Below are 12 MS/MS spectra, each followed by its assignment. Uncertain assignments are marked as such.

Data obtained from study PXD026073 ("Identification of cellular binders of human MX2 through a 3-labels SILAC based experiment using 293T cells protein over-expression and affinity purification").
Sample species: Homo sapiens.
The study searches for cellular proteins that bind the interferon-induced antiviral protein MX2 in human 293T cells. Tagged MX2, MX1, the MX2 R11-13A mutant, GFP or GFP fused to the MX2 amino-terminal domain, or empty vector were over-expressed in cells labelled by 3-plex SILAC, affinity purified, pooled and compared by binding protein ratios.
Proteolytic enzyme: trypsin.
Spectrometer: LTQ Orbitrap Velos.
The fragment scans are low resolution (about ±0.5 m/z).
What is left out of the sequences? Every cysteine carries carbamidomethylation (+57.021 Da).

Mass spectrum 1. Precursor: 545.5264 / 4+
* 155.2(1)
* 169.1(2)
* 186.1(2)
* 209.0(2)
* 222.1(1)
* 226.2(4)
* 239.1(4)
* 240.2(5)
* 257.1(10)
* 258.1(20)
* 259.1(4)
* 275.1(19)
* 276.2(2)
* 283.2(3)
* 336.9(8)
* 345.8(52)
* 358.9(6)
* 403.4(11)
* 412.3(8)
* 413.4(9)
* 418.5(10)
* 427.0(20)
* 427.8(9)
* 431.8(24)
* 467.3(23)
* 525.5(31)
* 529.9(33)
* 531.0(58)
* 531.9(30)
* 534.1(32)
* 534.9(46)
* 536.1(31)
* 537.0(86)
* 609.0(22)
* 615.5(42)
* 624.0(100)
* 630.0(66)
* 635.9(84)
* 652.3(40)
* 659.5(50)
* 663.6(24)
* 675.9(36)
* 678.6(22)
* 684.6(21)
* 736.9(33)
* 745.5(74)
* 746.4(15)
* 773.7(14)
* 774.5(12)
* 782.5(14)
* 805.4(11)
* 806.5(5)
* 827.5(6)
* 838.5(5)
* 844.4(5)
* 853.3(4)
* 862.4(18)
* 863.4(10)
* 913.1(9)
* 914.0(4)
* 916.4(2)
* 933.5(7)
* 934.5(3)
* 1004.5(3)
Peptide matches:
1. (+26.02)-KAEGGGGGGRPGAPAAGDGKTEQK, strong, 90%
Fragment assignments: b15 2+ at 624.0 | b22 3+ at 635.9 | b18 2+ at 745.5 | y6 2+ at 345.8 | b16 2+ at 659.5 | y13 2+ at 615.5 | y22 3+ at 652.3 | y23 3+ at 675.9 | y8 2+ at 431.8 | y9 2+ at 467.3 | y21 3+ at 609.0 | y2-NH3 at 258.1 | y2 at 275.1 | y8 at 862.4 | b19 2+ at 773.7 | y7 2+ at 403.4 | y7 at 805.4 | y2-H2O at 257.1 | y8 isotope at 863.4 | y21 2+ at 913.1 | b4 at 412.3 | y18 2+ at 827.5 | y8-H2O at 844.4 | y7 isotope at 806.5 | b10 at 853.3 | b2 at 226.2 | y10 at 1004.5 | y9-NH3 at 916.4 | b2-NH3 at 209.0 | b1 at 155.2

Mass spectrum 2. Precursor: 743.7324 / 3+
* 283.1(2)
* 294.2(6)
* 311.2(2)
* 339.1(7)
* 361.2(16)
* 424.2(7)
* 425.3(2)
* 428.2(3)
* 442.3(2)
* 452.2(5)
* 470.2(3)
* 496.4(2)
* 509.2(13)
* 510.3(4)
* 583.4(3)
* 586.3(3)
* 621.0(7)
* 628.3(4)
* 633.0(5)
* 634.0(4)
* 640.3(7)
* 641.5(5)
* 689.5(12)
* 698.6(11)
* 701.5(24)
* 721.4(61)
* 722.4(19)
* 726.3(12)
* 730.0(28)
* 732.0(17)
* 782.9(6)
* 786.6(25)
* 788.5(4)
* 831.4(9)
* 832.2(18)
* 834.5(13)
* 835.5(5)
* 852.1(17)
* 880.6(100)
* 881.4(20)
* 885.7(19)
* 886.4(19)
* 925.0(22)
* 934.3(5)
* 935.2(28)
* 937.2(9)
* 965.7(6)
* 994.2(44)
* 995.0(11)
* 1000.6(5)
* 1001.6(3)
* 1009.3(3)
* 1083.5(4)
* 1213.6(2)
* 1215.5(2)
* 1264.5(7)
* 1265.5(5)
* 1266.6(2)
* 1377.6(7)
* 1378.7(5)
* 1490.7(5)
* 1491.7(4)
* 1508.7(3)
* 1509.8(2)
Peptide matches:
1. ELGGLGMLSMGHVLIPQSDLR(+6.02), very strong, 99%
Fragment assignments: y16 2+ at 880.6 | y6 at 721.4 | y19 2+ at 994.2 | y13 2+ at 730.0 | y14 2+ at 786.6 | y6 isotope at 722.4 | y15 2+ at 852.1 | y6 2+ at 361.2 | b6-H2O at 509.2 | y7 at 834.5 | b14-H2O 2+ at 689.5 | b14 2+ at 698.6 | y17 2+ at 937.2 | b7-H2O at 640.3 | b13-H2O at 1264.5 | y11 2+ at 621.0 | b4-H2O at 339.1 | y2 at 294.2 | y18 2+ at 965.7 | b15-H2O at 1490.7 | b13-H2O isotope at 1265.5 | y7 isotope at 835.5 | b15-H2O isotope at 1491.7 | b6-H2O isotope at 510.3 | b15 at 1508.7 | b5 at 470.2 | a5 at 442.3 | y4 at 496.4 | b15 isotope at 1509.8

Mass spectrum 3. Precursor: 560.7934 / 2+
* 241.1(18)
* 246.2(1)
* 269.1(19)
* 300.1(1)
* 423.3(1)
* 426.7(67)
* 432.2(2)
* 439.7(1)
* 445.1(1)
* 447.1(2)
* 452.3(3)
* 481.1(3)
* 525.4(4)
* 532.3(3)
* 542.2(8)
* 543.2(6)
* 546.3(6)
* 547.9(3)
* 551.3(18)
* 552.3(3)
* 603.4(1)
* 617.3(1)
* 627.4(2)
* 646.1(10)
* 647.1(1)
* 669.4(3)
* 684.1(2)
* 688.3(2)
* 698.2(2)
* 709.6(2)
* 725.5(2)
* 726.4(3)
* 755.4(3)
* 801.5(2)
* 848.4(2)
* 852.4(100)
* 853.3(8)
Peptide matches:
1. (+26.02)-ELPGFVNYR, strong, 85%
Fragment assignments: y7 at 852.4 | y7 2+ at 426.7 | b2 at 269.1 | y4 at 551.3 | a2 at 241.1 | y7 isotope at 853.3 | y3 at 452.3 | b6 at 669.4

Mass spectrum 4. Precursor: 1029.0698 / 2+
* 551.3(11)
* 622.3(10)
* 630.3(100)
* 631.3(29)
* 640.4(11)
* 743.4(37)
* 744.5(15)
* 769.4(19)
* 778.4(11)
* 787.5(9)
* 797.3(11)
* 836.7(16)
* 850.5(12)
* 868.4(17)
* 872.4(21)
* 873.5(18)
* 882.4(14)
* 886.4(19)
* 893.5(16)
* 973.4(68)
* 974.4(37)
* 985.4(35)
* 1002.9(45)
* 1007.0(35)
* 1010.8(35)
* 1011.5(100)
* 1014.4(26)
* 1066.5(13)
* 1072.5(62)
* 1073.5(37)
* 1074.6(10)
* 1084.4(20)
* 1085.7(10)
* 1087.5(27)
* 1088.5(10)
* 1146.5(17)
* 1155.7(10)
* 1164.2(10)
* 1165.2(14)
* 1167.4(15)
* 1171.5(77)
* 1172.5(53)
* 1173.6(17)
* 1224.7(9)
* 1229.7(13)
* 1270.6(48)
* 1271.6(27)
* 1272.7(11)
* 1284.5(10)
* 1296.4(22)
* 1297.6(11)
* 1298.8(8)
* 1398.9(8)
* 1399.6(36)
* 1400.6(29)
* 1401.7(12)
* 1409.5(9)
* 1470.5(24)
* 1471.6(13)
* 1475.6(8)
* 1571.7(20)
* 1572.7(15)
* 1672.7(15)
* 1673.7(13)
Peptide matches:
1. ASLLTTAEVVVTEIPKEEK, very strong, 99%
Fragment assignments: y5 at 630.3 | y10 at 1171.5 | y8 at 973.4 | y9 at 1072.5 | y10 isotope at 1172.5 | y11 at 1270.6 | y9 isotope at 1073.5 | y6 at 743.4 | y8 isotope at 974.4 | y12 at 1399.6 | b10 at 985.4 | y12 isotope at 1400.6 | y5 isotope at 631.3 | y11 isotope at 1271.6 | y13 at 1470.5 | y7 at 872.4 | b11 at 1084.4 | y14 at 1571.7 | b9 at 886.4 | b9-H2O at 868.4 | y16 2+ at 893.5 | y6 isotope at 744.5 | y14 isotope at 1572.7 | y15 at 1672.7 | y15 isotope at 1673.7 | y13 isotope at 1471.6 | b11-H2O at 1066.5

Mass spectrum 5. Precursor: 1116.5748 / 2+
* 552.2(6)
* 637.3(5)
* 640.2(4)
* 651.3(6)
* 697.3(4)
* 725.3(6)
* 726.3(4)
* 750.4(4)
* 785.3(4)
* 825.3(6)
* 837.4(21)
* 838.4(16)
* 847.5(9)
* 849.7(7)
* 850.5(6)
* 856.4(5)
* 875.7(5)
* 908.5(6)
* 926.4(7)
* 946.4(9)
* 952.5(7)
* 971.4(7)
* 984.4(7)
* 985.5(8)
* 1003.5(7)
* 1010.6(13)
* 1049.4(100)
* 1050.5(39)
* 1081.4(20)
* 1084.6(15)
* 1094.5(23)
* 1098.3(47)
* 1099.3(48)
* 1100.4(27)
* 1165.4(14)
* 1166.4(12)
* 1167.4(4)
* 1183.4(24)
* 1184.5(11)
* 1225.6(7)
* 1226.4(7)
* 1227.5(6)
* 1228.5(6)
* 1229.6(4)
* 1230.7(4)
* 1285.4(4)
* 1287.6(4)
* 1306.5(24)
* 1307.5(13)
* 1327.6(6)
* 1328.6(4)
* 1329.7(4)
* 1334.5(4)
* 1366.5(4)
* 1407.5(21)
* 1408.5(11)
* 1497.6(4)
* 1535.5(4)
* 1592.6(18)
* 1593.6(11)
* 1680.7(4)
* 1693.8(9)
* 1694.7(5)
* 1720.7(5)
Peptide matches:
1. LVEGLQGQTWAPDWVEELR(+6.02), very strong, 99%
Fragment assignments: y8 at 1049.4 | y8 isotope at 1050.5 | b11 at 1183.4 | y10 at 1306.5 | b10-H2O at 1094.5 | y11 at 1407.5 | y6 at 837.4 | y13 at 1592.6 | b11-H2O at 1165.4 | y10 isotope at 1307.5 | y17 2+ at 1010.6 | b11 isotope at 1184.5 | y13 isotope at 1593.6 | y11 isotope at 1408.5 | y16 2+ at 946.4 | y7 at 952.5 | b9 at 926.4 | y5 at 651.3 | b8 at 825.3 | y4 at 552.2 | y14 at 1720.7 | b6 at 640.2 | b7 at 697.3 | b15 at 1680.7 | y12 at 1535.5

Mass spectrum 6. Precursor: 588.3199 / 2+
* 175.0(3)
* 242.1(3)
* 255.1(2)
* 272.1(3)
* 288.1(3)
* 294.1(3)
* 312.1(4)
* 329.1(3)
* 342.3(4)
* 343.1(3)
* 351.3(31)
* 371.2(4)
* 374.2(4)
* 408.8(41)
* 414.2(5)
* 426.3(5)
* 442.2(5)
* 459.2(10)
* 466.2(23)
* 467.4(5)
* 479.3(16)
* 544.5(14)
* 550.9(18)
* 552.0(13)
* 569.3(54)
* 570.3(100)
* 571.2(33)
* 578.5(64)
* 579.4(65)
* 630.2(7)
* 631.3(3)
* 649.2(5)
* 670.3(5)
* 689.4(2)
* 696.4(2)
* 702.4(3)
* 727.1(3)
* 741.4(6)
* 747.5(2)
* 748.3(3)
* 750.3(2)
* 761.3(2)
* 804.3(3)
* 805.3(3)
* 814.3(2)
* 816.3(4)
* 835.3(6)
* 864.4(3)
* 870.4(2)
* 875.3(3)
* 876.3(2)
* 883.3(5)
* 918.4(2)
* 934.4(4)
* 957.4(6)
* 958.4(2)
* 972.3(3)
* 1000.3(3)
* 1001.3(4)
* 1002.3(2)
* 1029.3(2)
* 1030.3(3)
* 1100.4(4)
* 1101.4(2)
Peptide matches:
1. FASEAEDK(+4.03)IR(+6.02), weak, 50%
Fragment assignments: precursor-H2O 2+ at 579.4 | y8 2+ at 479.3 | y8 at 957.4 | y6 at 741.4 | y3 at 426.3 | y5 at 670.3 | b8-H2O at 864.4 | y2 at 294.1 | b3-H2O at 288.1 | b7 at 750.3 | y7 at 870.4 | y8 isotope at 958.4

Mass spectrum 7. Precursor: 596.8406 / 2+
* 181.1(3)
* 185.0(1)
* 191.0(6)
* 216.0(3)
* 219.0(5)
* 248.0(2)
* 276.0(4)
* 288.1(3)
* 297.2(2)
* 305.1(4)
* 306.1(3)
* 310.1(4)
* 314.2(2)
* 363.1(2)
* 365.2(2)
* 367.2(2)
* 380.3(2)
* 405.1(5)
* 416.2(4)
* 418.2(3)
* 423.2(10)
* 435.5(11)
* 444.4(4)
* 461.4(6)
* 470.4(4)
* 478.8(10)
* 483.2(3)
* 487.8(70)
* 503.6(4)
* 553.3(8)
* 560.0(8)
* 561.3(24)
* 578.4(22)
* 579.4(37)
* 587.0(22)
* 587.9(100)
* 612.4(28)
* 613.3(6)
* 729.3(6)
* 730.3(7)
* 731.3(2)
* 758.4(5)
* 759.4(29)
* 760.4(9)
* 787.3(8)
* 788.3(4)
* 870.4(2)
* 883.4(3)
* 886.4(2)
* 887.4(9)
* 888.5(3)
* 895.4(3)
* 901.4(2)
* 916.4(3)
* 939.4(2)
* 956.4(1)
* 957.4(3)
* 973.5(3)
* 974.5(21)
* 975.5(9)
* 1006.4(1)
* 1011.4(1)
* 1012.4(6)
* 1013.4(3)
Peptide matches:
1. AFSQFGK(+4.03)LER(+6.02), very strong, 99%
Fragment assignments: precursor-H2O 2+ at 587.9 | y8 2+ at 487.8 | y6 at 759.4 | y5 at 612.4 | y9 2+ at 561.3 | y8 at 974.5 | y7-H2O 2+ at 435.5 | y3 at 423.2 | y8-H2O 2+ at 478.8 | y6 isotope at 760.4 | y7 at 887.4 | y8 isotope at 975.5 | b9 at 1012.4 | y5 isotope at 613.3 | a2 at 191.0 | b2 at 219.0 | y3-H2O at 405.1 | y7 2+ at 444.4 | b4-H2O at 416.2 | y2 at 310.1 | y7 isotope at 888.5 | y8-NH3 at 957.4 | b9 isotope at 1013.4 | y1 at 181.1 | b3-H2O at 288.1 | b3 at 306.1 | b8 at 883.4 | y6 2+ at 380.3 | y7-NH3 at 870.4

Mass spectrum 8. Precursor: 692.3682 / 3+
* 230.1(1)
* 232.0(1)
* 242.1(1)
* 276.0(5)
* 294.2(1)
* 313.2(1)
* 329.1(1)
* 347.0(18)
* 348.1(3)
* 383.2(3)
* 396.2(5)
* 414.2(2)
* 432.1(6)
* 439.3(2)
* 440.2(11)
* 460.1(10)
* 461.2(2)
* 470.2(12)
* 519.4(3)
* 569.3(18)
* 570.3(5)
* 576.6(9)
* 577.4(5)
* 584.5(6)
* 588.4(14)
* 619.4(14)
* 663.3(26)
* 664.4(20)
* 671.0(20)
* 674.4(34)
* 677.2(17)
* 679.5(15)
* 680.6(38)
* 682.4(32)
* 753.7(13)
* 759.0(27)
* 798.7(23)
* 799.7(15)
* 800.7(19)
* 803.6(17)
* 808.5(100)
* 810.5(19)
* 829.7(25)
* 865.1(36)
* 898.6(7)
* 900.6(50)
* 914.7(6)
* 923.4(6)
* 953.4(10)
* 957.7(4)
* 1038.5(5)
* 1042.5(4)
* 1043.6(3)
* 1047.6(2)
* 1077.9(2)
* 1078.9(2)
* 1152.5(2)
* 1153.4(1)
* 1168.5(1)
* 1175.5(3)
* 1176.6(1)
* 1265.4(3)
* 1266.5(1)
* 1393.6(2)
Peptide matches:
1. CDAIVDLIHDIQIVSTTR(+6.02), very strong, 99%
Fragment assignments: y14 2+ at 808.5 | y16 2+ at 900.6 | y15 2+ at 865.1 | b6 at 674.4 | y6 at 682.4 | y13 2+ at 759.0 | y7 at 810.5 | b3 at 347.0 | y5 at 569.3 | b14 2+ at 803.6 | y10 2+ at 588.4 | b13 2+ at 753.7 | y4 at 470.2 | b4 at 460.1 | b10 2+ at 576.6 | a4 at 432.1 | y8 at 923.4 | y5 isotope at 570.3 | b2 at 276.0 | y9 at 1038.5 | b9 2+ at 519.4 | y3 at 383.2 | y10 at 1175.5 | b4 isotope at 461.2 | b12 at 1393.6 | b10 at 1152.5 | y10 isotope at 1176.6 | b10 isotope at 1153.4

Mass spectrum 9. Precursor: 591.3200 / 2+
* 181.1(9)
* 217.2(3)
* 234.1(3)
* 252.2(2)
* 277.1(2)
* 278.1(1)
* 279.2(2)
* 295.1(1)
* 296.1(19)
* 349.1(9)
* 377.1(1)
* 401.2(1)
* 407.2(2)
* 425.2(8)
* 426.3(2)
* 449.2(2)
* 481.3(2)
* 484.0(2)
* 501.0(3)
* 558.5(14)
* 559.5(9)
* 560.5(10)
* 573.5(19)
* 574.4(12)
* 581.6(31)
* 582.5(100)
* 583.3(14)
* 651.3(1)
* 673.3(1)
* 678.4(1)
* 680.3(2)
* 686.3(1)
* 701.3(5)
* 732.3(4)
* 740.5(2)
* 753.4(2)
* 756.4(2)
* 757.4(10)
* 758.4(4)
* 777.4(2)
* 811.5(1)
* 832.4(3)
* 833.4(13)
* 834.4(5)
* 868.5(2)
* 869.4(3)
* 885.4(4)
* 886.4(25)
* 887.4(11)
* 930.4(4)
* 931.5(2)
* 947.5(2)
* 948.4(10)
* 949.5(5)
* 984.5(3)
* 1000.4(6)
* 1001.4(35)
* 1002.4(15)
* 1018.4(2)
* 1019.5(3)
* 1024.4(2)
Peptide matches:
1. AR(+6.02)DK(+4.03)FEEDR(+6.02), strong, 90%
Fragment assignments: precursor-H2O 2+ at 582.5 | b8 at 1001.4 | b7 at 886.4 | y2 at 296.1 | b8 isotope at 1002.4 | y6 at 833.4 | b7 isotope at 887.4 | b6 at 757.4 | y7 at 948.4 | b3 at 349.1 | y1 at 181.1 | y3 at 425.2 | y6 isotope at 834.4 | y5 at 701.3 | y7 isotope at 949.5 | y7-H2O at 930.4 | b6 isotope at 758.4 | b2-NH3 at 217.2 | b7-NH3 at 869.4 | b2 at 234.1 | b8-NH3 at 984.5 | b7-H2O at 868.5 | y3 isotope at 426.3 | b4 at 481.3

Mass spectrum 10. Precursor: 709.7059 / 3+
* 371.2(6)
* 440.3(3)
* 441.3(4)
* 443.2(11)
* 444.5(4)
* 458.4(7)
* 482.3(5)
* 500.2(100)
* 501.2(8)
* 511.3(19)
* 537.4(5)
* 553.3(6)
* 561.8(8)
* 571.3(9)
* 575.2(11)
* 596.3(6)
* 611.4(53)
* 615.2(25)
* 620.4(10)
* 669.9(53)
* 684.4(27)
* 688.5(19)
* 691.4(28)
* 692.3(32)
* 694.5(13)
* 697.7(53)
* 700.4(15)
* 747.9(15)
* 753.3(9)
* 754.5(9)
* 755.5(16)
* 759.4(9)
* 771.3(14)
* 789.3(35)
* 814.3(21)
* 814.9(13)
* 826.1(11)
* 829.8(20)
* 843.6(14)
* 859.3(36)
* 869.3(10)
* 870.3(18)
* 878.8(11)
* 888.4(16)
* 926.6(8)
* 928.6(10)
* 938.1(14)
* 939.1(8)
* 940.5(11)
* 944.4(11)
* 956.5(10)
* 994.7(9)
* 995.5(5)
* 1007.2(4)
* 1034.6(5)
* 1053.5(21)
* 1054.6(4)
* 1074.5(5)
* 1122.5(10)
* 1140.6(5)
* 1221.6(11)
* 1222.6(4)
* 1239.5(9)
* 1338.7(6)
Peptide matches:
1. LSAVEAIANAISVVSSN(+0.98)GPGNR, strong, 90%
2. LSAVEAIANAISVVSSNGPGN(+0.98)R, very weak, 5%
The peaks do not settle the modification site.
Fragment assignments, taking the likeliest candidate: y5 or b5 at 500.2 | b13-H2O 2+ at 611.4 | b14 2+ at 669.9 | y8 at 789.3 | b7 at 684.4 | y6 at 615.2 | b11 at 1053.5 | y17 2+ or b17 2+ at 814.3 | y9 at 888.4 | b8 at 755.5 | b16-H2O 2+ at 747.9 | y8-H2O at 771.3 | y4 at 443.2 | b10 at 940.5 | y18 2+ at 878.8 | y19 2+ at 928.6 | b13 2+ at 620.4 | b6 at 571.3 | b13 at 1239.5 | b12-H2O 2+ at 561.8 | b6-H2O at 553.3 | b14 at 1338.7 | b4 at 371.2 | y11 at 1074.5 | b12 at 1140.6 | b11 isotope at 1054.6

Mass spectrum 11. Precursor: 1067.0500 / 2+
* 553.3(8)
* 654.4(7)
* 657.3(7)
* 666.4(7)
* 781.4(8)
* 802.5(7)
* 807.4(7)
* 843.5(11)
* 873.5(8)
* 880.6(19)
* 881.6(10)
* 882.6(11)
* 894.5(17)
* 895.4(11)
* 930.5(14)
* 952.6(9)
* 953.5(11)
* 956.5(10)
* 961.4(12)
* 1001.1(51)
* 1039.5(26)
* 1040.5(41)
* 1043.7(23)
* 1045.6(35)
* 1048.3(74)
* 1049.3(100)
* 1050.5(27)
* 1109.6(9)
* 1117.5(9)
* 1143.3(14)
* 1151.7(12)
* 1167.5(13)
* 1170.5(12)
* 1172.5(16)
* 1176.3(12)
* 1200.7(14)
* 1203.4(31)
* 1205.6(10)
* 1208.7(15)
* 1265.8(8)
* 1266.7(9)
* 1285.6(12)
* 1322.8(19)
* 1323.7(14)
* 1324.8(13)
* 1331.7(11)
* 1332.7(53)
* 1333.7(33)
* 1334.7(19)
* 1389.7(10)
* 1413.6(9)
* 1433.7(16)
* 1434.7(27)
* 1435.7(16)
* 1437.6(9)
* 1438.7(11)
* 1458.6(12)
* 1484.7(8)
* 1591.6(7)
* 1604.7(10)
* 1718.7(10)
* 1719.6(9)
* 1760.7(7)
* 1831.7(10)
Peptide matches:
1. TFEEAAAQLLESSVQNLFK(+8.01), moderate, 80%
Fragment assignments: b11 at 1203.4 | y10 at 1172.5 | y8 at 930.5 | b14-H2O at 1458.6 | b9 at 961.4 | y11 at 1285.6 | y7 at 843.5 | b15 at 1604.7 | b16 at 1718.7 | b17 at 1831.7 | b16 isotope at 1719.6 | y12 at 1413.6 | y13 at 1484.7 | y5 at 657.3

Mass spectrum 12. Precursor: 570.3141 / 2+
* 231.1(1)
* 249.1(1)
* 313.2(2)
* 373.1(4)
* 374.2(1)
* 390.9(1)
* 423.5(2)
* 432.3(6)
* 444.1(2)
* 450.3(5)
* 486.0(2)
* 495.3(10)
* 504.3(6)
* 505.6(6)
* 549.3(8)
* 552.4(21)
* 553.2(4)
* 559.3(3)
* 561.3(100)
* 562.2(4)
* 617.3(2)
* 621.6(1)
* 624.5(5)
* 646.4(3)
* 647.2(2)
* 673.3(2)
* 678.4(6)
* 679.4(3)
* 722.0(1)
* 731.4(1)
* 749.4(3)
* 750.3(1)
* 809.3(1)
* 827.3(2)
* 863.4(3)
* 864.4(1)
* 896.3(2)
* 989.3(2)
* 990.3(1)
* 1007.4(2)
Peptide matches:
1. EFNAEVHR(+6.02)K(+4.03), very strong, 99%
Fragment assignments: precursor-H2O 2+ at 561.3 | b8 2+ at 495.3 | y4 at 549.3 | y5 at 678.4 | y3 at 450.3 | b3-H2O at 373.1 | y6 at 749.4 | y7 at 863.4 | b4-H2O at 444.1 | y2 at 313.2 | b8 at 989.3 | b7 at 827.3 | b8 isotope at 990.3 | y6 isotope at 750.3 | y7 isotope at 864.4 | b3-H2O isotope at 374.2